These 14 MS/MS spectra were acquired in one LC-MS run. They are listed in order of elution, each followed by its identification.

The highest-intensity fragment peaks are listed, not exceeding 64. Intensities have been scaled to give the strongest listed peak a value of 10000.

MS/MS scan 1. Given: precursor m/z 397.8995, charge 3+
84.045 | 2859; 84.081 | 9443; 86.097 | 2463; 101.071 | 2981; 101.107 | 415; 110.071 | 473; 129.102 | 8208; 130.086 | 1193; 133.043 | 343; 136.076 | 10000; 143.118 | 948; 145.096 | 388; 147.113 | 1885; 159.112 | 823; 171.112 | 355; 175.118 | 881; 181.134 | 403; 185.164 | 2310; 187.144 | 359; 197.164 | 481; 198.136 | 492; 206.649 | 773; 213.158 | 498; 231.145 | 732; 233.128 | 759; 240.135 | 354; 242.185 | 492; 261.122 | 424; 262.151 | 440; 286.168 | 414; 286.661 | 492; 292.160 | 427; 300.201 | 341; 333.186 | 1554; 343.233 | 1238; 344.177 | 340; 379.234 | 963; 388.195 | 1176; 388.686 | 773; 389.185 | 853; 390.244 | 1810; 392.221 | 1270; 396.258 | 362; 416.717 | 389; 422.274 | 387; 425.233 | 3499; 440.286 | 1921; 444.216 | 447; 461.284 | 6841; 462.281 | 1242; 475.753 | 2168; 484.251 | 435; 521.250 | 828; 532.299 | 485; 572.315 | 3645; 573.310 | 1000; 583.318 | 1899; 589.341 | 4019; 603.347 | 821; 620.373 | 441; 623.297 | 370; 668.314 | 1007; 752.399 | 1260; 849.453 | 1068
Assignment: KLTPYQASRK
Match probability: 99%
PTMs: none
Neutral mass: 1190.677 Da
Peak identities: immonium Q-NH3 (84.045), immonium K-NH3 (84.081), immonium L/I (86.097), immonium Q (101.071), a1 (101.107), y1-H2O (129.102), y1-NH3 (130.086), immonium Y (136.076), y1 (147.113), y4^2+ (231.145), internal-PY-CO (233.128), b2 (242.185), internal-PY (261.122), y5-H2O^2+ (286.168), y5-NH3^2+ (286.661), b3 (343.233), y3 (390.244), precursor-NH3^3+ (392.221), y7-NH3^2+ (416.717), b4-H2O (422.274), y7^2+ (425.233), b4 (440.286), y4 (461.284), y8^2+ (475.753), y9^2+ (532.299), y5-NH3 (572.315), y5 (589.341), b5 (603.347), y6 (752.399), y7 (849.453)

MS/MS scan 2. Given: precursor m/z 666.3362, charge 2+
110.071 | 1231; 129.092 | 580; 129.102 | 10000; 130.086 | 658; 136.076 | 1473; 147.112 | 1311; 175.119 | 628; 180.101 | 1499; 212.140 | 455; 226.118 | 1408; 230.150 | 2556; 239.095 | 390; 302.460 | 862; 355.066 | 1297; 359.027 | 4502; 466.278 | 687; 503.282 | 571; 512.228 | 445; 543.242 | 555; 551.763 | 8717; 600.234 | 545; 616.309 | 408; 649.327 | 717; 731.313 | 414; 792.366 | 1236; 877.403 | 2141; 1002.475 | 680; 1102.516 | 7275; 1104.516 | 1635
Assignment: TKPQC(+57.02)VDENLK
Match probability: 90%
PTMs: carbamidomethylation on C5
Neutral mass: 1330.658 Da
Peak identities: y1-H2O (129.102), y1-NH3 (130.086), y1 (147.112), b2-H2O (212.140), internal-PQ (226.118), b2 (230.150), y4 (503.282), y9^2+ (551.763), y7 (877.403), y9 (1102.516)

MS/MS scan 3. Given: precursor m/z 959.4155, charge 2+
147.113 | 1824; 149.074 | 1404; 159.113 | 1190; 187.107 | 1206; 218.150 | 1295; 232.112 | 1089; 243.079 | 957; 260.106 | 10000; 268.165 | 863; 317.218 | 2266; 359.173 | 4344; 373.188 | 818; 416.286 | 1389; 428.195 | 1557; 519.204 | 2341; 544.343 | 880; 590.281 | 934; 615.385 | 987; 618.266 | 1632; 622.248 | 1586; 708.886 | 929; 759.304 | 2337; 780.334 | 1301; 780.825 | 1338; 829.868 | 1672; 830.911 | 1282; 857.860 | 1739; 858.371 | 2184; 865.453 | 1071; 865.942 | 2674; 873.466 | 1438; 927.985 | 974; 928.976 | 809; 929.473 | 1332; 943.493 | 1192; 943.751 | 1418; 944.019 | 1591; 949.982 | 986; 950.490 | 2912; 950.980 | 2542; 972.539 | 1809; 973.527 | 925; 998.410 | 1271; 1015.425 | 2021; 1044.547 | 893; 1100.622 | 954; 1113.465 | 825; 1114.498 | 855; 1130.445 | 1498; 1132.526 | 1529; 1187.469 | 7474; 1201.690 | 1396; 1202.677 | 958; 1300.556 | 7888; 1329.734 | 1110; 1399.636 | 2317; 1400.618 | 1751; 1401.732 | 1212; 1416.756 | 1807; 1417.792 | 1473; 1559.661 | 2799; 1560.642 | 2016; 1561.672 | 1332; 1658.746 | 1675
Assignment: MQVC(+57.02)VLGDQQHC(+57.02)DEAK
Match probability: 99%
PTMs: carbamidomethylation on C4 and carbamidomethylation on C12
Neutral mass: 1916.816 Da
Peak identities: y1 (147.113), y2 (218.150), a2 (232.112), b2-NH3 (243.079), b2 (260.106), b3 (359.173), internal-C(+57.02)VL (373.188), b4 (519.204), a5 (590.281), b5 (618.266), y5 (622.248), y6 (759.304), y13^2+ (780.334), y14^2+ (829.868), y8-NH3 (998.410), y8 (1015.425), y9 (1130.445), y10 (1187.469), y11 (1300.556), y12 (1399.636), y13 (1559.661), y14 (1658.746)

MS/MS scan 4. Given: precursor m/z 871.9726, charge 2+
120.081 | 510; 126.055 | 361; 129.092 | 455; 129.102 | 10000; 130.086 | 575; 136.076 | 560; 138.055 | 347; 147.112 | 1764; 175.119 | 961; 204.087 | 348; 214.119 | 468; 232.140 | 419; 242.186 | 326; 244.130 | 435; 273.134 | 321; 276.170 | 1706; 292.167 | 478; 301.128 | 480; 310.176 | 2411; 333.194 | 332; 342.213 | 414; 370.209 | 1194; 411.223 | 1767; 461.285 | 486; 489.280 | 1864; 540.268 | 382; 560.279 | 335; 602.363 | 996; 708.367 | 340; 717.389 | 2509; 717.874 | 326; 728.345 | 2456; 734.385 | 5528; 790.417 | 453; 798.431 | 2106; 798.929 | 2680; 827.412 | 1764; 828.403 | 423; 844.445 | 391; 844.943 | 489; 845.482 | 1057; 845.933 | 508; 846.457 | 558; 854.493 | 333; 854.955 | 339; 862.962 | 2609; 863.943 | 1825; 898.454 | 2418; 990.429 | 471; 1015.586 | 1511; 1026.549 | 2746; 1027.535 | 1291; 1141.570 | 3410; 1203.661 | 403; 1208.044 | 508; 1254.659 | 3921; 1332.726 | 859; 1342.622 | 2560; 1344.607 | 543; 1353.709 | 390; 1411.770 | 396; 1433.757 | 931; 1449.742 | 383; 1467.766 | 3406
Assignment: FKGGVLDKAVSTETYK
Match probability: 99%
PTMs: none
Neutral mass: 1741.931 Da
Peak identities: immonium F (120.081), y1-H2O (129.102), y1-NH3 (130.086), immonium Y (136.076), y1 (147.112), internal-GGV (214.119), internal-DK (244.130), b2 (276.170), y2-H2O (292.167), y2 (310.176), b3 (333.194), internal-KGGV (342.213), y3 (411.223), a5 (461.285), b5 (489.280), y4 (540.268), b6 (602.363), b14-H2O^2+ (708.367), b7 (717.389), y6 (728.345), y14^2+ (734.385), b15-NH3^2+ (790.417), y15^2+ (798.431), b15^2+ (798.929), y7 (827.412), b8 (845.482), precursor-H2O^2+ (862.962), y8 (898.454), b10 (1015.586), y9 (1026.549), y10 (1141.570), b12 (1203.661), y11 (1254.659), b13 (1332.726), y12 (1353.709), b14 (1433.757), y14-H2O (1449.742), y14 (1467.766)

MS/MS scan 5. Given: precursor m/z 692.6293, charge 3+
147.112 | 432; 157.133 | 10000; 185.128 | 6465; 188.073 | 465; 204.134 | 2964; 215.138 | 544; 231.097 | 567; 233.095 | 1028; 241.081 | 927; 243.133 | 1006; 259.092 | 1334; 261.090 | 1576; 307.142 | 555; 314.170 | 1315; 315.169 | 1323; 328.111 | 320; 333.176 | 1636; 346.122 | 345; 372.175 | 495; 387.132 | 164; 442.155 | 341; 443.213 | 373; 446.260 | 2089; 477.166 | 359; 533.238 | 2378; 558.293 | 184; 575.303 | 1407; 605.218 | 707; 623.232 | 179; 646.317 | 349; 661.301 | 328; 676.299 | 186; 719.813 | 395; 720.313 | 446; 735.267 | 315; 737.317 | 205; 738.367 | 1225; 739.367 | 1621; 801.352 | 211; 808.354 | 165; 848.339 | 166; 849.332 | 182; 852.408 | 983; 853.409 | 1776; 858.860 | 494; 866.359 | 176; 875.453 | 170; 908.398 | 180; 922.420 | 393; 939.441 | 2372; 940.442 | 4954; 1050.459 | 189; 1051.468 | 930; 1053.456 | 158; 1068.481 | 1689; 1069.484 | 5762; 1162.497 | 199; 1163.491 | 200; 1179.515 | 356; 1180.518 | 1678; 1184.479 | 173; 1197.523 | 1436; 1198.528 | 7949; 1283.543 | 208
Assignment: MEVDYSSNC(+57.02)DTKIPEC(+57.02)K
Match probability: 90%
PTMs: carbamidomethylation on C9 and carbamidomethylation on C16
Neutral mass: 2074.866 Da
Peak identities: y1 (147.112), a2 (233.095), b2 (261.090), y2 (307.142), y4 (533.238), y5 (646.317), y11^2+ (676.299), y12^2+ (719.813), y12^2+ iso1 (720.313), y13^2+ (801.352), y14^2+ (858.860), y7 (875.453), y15^2+ (908.398)
Further peaks fit a co-eluting peptide: ALEESNYELEGK [z=2] - b2 (185.128), y2 (204.134), b3 (314.170), y3 (333.176), b4 (443.213), y4 (446.260), y5 (575.303), y6 (738.367), y7 (852.408), y8 (939.441), y9 (1068.481), y10 (1197.523)

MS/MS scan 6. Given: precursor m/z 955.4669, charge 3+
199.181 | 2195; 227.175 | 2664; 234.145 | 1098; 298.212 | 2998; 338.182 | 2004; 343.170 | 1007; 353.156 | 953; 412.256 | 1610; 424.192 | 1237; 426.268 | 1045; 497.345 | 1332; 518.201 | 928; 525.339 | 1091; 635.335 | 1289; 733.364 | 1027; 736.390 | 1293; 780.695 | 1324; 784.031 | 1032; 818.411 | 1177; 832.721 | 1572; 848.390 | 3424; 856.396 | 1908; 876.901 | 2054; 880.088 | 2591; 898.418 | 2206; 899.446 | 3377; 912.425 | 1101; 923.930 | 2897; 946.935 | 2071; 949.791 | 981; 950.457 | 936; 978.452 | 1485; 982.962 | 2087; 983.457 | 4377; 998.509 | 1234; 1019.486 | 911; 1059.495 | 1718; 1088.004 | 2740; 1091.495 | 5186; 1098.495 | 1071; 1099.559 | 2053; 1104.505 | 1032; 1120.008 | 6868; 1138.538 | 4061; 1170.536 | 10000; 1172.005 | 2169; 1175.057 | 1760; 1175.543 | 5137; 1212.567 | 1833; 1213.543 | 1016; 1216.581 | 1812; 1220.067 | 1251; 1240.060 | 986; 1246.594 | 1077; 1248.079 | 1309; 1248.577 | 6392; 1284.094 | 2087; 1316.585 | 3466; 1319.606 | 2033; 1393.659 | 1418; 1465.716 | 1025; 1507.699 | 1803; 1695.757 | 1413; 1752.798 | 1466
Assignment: LLAAGVTGPEGHEM(+15.99)SRPEEVEAEAVNR
Match probability: 90%
PTMs: oxidation on M14
Neutral mass: 2863.379 Da
Peak identities: a2 (199.181), b2 (227.175), b3 (298.212), b5 (426.268), a6 (497.345), b6 (525.339), y24^3+ (856.396), precursor-NH3^3+ (949.791), y17^2+ (978.452), y19-CH4SO^2+ (1059.495), y20-CH4SO^2+ (1088.004), y19^2+ (1091.495), y20^2+ (1120.008), y21-CH4SO^2+ (1138.538), y21^2+ (1170.536), y23-CH4SO^2+ (1216.581), y22^2+ (1220.067), y23-NH3^2+ (1240.060), y23^2+ (1248.577), y24^2+ (1284.094), y25^2+ (1319.606)

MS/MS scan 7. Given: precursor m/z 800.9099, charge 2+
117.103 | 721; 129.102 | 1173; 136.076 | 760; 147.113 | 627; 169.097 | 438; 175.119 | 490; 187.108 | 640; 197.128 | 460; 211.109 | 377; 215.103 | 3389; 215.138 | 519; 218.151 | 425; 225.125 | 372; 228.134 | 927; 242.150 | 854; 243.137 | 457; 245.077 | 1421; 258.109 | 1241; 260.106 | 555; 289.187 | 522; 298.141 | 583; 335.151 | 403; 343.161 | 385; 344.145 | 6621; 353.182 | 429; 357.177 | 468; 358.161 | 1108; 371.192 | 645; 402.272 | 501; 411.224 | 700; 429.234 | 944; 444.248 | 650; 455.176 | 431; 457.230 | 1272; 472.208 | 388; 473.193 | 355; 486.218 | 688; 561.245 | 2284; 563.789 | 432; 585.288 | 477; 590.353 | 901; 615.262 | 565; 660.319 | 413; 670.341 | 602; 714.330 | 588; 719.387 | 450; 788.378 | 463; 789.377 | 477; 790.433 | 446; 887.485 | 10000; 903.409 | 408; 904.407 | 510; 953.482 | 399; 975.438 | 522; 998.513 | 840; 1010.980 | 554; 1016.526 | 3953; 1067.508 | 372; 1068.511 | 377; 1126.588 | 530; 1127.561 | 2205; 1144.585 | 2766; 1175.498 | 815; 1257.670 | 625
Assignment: VDEIQEPAESTLAAK
Match probability: 99%
PTMs: none
Neutral mass: 1599.805 Da
Peak identities: y1-H2O (129.102), y1 (147.113), internal-PA (169.097), a2 (187.108), internal-TL-H2O (197.128), b2 (215.103), internal-TL (215.138), y2 (218.151), internal-IQ (242.150), internal-DE (245.077), internal-QE (258.109), y3 (289.187), internal-EPA (298.141), b3 (344.145), internal-EIQ-H2O (353.182), internal-DEI (358.161), internal-EIQ (371.192), y4 (402.272), a4 (429.234), y9^2+ (444.248), b4 (457.230), internal-DEIQ (486.218), y11-H2O^2+ (563.789), b5 (585.288), y6 (590.353), b6 (714.330), y7 (719.387), y8 (790.433), y9 (887.485), y10-H2O (998.513), y10 (1016.526), y11-NH3 (1127.561), y11 (1144.585), y12 (1257.670)

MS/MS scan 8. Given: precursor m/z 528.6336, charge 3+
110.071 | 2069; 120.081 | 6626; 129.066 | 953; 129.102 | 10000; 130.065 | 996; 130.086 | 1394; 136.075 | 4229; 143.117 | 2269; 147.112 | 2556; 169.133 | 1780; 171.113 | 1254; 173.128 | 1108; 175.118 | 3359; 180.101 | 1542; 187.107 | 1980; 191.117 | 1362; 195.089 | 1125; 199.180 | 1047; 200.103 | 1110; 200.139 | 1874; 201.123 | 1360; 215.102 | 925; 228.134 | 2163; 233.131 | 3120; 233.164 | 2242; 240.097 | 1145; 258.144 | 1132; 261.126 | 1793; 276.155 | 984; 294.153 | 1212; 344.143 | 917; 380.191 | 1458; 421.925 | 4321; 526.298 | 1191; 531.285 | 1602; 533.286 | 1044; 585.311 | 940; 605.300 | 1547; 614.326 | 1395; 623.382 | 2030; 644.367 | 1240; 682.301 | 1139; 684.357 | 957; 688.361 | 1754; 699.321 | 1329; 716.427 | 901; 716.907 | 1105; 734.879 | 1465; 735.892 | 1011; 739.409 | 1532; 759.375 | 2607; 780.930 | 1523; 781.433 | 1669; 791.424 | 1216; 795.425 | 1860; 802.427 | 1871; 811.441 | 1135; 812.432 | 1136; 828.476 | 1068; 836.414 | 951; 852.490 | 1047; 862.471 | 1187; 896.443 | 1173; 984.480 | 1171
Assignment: LKDVEFLNVHLEK
Match probability: 99%
PTMs: none
Neutral mass: 1582.879 Da
Peak identities: immonium H (110.071), immonium F (120.081), y1-H2O (129.102), y1-NH3 (130.086), y1 (147.112), y2-H2O (258.144), y2 (276.155), y4 (526.298), y12^2+ (735.892), y6 (739.409), y7 (852.490)

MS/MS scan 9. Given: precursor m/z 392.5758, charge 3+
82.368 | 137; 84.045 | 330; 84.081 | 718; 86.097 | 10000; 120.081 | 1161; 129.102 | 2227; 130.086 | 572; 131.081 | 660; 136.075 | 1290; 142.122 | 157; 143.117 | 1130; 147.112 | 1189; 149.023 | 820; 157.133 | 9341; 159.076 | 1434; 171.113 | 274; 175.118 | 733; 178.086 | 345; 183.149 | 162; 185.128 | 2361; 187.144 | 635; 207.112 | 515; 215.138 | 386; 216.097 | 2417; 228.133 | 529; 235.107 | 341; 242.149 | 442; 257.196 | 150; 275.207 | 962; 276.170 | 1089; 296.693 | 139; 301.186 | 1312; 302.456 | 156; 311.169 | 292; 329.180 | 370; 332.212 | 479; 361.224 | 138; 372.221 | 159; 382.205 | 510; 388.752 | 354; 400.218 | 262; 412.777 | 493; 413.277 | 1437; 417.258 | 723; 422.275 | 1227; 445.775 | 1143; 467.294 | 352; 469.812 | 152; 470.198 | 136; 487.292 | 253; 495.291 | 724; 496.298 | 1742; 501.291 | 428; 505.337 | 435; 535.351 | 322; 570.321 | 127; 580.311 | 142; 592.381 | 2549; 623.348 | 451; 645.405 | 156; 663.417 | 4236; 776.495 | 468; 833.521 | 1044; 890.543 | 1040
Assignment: ALTGGIAGLFKK
Match probability: 99%
PTMs: none
Neutral mass: 1174.706 Da
Peak identities: immonium K-NH3 (84.081), immonium L/I (86.097), immonium F (120.081), y1-H2O (129.102), y1-NH3 (130.086), internal-TG-CO (131.081), internal-GI-CO (143.117), y1 (147.112), a2 (157.133), internal-TG (159.076), internal-GI (171.113), b2 (185.128), internal-LT-CO (187.144), internal-LT (215.138), internal-TGG (216.097), internal-GGI (228.133), internal-GIA (242.149), y2-H2O (257.196), y2 (275.207), internal-FK (276.170), y5^2+ (296.693), internal-LTGG (329.180), y6^2+ (332.212), a5 (372.221), b5-H2O (382.205), y7^2+ (388.752), b5 (400.218), y3 (422.275), y9^2+ (445.775), y10-H2O^2+ (487.292), b6-H2O (495.291), y10^2+ (496.298), y5 (592.381), b8-H2O (623.348), y6 (663.417), y7 (776.495), y8 (833.521), y9 (890.543)

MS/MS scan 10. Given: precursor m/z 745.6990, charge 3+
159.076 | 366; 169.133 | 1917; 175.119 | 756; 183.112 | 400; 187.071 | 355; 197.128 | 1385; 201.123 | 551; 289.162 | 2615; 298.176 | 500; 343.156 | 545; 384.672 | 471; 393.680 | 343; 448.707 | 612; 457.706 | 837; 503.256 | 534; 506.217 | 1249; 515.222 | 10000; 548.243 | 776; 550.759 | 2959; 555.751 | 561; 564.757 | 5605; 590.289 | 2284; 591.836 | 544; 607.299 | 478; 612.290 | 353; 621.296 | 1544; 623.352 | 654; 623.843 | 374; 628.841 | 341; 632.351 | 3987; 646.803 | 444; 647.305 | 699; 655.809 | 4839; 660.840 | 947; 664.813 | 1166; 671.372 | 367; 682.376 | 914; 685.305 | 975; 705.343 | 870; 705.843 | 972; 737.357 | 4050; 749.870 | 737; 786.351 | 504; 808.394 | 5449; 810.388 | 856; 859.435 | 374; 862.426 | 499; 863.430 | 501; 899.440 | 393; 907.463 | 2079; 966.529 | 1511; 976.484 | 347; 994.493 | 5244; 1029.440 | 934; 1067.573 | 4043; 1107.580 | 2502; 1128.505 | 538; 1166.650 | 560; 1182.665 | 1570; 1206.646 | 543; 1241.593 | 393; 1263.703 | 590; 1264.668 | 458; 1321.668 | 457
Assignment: RFEDHTQDVLSVAFSVDNR
Match probability: 99%
PTMs: none
Neutral mass: 2234.075 Da
Peak identities: y1 (175.119), internal-LS-H2O (183.112), internal-LS (201.123), y2 (289.162), b5^2+ (343.156), b6-H2O^2+ (384.672), b6^2+ (393.680), b7-H2O^2+ (448.707), b7^2+ (457.706), y4 (503.256), b8-H2O^2+ (506.217), b8^2+ (515.222), b4 (548.243), b9-H2O^2+ (555.751), b9^2+ (564.757), y5 (590.289), b10-H2O^2+ (612.290), b10^2+ (621.296), b11-H2O^2+ (655.809), b11^2+ (664.813), b5 (685.305), b12-H2O^2+ (705.343), b12-H2O^2+ iso1 (705.843), y6 (737.357), b13^2+ (749.870), b6 (786.351), y7 (808.394), y8 (907.463), y9-H2O (976.484), y9 (994.493), b8 (1029.440), y10 (1107.580), b9 (1128.505), y11 (1206.646), b10 (1241.593), y12 (1321.668)

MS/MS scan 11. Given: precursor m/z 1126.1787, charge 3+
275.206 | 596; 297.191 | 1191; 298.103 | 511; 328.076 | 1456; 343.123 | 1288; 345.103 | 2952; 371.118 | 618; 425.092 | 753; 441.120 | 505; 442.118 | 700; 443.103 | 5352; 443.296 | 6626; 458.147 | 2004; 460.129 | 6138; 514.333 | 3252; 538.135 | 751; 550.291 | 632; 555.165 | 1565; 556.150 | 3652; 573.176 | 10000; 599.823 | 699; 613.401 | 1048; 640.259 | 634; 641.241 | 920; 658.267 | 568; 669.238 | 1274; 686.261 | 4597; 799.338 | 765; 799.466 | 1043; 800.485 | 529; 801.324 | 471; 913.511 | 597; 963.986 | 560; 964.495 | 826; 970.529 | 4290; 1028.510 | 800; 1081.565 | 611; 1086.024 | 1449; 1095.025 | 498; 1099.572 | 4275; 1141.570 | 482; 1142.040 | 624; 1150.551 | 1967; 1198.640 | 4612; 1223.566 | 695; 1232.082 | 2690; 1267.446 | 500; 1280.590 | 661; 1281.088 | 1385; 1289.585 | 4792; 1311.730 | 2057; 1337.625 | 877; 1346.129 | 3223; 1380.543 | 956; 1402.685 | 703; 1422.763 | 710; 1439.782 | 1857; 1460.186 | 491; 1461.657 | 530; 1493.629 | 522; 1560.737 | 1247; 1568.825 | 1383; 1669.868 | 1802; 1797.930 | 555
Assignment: (+42.01)-ADNDDLLDYEDEEQTEQIVEGNGEVAPAKK
Match probability: 99%
PTMs: acetylation on the N-terminus
Neutral mass: 3375.514 Da
Peak identities: y2 (275.206), internal-PAK (297.191), b3 (343.123), internal-DND (345.103), b4-NH3 (441.120), y4 (443.296), b4 (458.147), internal-DNDD (460.129), y5 (514.333), y11^2+ (550.291), b5-H2O (555.165), b5-NH3 (556.150), b5 (573.176), y12^2+ (599.823), y6 (613.401), a6 (658.267), b6-NH3 (669.238), b6 (686.261), b7 (799.338), y8 (799.466), y9 (913.511), y18^2+ (963.986), y18^2+ iso1 (964.495), y10 (970.529), y19^2+ (1028.510), y11-H2O (1081.565), y20^2+ (1086.024), y11 (1099.572), y21-NH3^2+ (1142.040), y21^2+ (1150.551), y12 (1198.640), y22-NH3^2+ (1223.566), y22^2+ (1232.082), y23-H2O^2+ (1280.590), y23-NH3^2+ (1281.088), y23^2+ (1289.585), y13 (1311.730), y24-NH3^2+ (1337.625), y24^2+ (1346.129), y25^2+ (1402.685), y14-NH3 (1422.763), y14 (1439.782), y26^2+ (1460.186), y15 (1568.825), y16 (1669.868), y17 (1797.930)

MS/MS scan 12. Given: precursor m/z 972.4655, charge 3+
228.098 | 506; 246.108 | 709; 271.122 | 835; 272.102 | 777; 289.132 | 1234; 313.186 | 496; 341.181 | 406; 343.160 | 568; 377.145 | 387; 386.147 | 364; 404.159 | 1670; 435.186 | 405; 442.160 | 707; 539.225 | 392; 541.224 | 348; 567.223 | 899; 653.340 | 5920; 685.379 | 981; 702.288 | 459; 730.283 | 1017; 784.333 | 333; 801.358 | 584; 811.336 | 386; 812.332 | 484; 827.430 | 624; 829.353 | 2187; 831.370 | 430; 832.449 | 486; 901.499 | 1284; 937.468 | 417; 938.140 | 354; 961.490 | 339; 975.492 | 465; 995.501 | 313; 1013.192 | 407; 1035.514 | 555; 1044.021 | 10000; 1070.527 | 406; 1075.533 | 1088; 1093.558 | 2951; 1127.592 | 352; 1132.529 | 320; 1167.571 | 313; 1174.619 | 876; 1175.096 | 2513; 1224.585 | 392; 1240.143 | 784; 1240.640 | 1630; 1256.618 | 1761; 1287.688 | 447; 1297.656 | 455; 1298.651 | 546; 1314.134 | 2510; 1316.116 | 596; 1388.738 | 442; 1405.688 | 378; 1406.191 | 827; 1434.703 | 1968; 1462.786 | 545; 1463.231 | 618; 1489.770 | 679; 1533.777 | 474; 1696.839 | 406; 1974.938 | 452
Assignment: C(+57.02)KDYYVPSALQLFSTSMRDPAFYR
Match probability: 90%
PTMs: carbamidomethylation on C1
Neutral mass: 2914.375 Da
Peak identities: b2-H2O (271.122), b2-NH3 (272.102), b2 (289.132), internal-ALQ (313.186), b3-H2O (386.147), b3 (404.159), internal-DYY (442.160), a4 (539.225), b4 (567.223), y5 (653.340), a5 (702.288), b5 (730.283), a6 (801.358), b6-H2O (811.336), b6-NH3 (812.332), b6 (829.353), y17^2+ (995.501), y18-NH3^2+ (1035.514), y18^2+ (1044.021), y19^2+ (1093.558), y20^2+ (1175.096), y21^2+ (1256.618), y22^2+ (1314.134)

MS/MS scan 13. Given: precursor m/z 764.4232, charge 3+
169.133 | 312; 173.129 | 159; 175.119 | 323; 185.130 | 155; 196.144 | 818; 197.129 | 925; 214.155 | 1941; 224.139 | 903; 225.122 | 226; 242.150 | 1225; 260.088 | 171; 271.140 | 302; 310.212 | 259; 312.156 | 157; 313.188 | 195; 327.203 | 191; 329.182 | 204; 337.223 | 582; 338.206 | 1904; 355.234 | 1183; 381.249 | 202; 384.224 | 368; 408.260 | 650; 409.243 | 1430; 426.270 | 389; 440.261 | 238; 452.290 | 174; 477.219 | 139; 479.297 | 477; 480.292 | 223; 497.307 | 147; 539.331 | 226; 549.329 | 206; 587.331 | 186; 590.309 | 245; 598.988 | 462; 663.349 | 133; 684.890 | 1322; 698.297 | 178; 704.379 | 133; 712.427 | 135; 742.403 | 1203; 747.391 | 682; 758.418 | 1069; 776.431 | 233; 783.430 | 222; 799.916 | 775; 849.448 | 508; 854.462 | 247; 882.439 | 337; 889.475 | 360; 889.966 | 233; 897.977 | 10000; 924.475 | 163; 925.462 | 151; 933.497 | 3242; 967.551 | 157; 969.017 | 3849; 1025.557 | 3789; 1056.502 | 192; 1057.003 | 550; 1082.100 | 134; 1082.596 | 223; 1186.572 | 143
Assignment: QLLAAPVDDAAEILAGRFPAPR
Match probability: 99%
PTMs: none
Neutral mass: 2290.248 Da
Peak identities: internal-PV-CO (169.133), y1 (175.119), internal-LA (185.130), internal-PV (197.129), a2 (214.155), b2-H2O (224.139), b2-NH3 (225.122), b2 (242.150), internal-PVD (312.156), b3-H2O (337.223), b3-NH3 (338.206), b3 (355.234), b4-H2O (408.260), b4-NH3 (409.243), b4 (426.270), y4 (440.261), b5-H2O (479.297), b5 (497.307), y10^2+ (549.329), y5 (587.331), y13^2+ (684.890), y14^2+ (742.403), precursor-H2O^3+ (758.418), y7-NH3 (783.430), y15^2+ (799.916), y16^2+ (849.448), y8-NH3 (854.462), y17^2+ (897.977), y18^2+ (933.497), y9-NH3 (967.551), y19^2+ (969.017), y20^2+ (1025.557), y21^2+ (1082.100), y21^2+ iso1 (1082.596)

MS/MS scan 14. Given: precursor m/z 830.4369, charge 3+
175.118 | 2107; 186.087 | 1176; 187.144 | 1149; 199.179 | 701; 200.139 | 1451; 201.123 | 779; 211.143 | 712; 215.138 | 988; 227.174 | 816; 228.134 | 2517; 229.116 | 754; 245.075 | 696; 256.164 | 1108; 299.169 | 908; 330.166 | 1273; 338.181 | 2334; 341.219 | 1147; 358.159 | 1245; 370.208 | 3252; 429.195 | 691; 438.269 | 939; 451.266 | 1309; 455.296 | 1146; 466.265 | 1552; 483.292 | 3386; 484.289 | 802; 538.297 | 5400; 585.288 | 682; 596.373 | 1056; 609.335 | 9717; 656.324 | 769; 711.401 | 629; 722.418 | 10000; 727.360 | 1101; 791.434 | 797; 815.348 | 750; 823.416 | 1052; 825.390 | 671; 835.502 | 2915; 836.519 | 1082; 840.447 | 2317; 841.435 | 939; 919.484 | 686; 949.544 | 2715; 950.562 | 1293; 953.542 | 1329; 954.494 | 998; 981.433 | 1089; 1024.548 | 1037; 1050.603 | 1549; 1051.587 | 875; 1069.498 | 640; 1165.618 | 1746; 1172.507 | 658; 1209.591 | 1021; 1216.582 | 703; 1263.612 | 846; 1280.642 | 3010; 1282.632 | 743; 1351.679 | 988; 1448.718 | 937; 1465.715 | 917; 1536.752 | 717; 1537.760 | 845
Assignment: AAINIIDEIANADDTNLLASIYR
Match probability: 99%
PTMs: none
Neutral mass: 2488.289 Da
Peak identities: y1 (175.118), internal-AN (186.087), internal-II-CO (199.179), internal-IN-CO (200.139), internal-SI (201.123), internal-II (227.174), internal-IN (228.134), internal-ID (229.116), internal-DE (245.075), b3 (256.164), internal-AIN (299.169), y2 (338.181), internal-INI (341.219), internal-IDE (358.159), b4 (370.208), internal-DEIA (429.195), y3 (451.266), a5 (455.296), b5-NH3 (466.265), b5 (483.292), y4 (538.297), b6 (596.373), y5 (609.335), b7 (711.401), y6 (722.418), b8-NH3 (823.416), y7 (835.502), b8 (840.447), y8 (949.544), y10 (1165.618), y11-NH3 (1263.612), y11 (1280.642), y12 (1351.679), y13 (1465.715), y14 (1536.752), y14 iso1 (1537.760)

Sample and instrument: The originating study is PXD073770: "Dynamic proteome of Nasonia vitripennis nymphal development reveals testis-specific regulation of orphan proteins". The analysed material came from Nasonia vitripennis. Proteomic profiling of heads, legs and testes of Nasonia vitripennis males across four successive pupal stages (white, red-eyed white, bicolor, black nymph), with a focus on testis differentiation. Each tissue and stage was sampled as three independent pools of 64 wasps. Peptides were produced with trypsin as the protease. MS instrument: Q Exactive HF.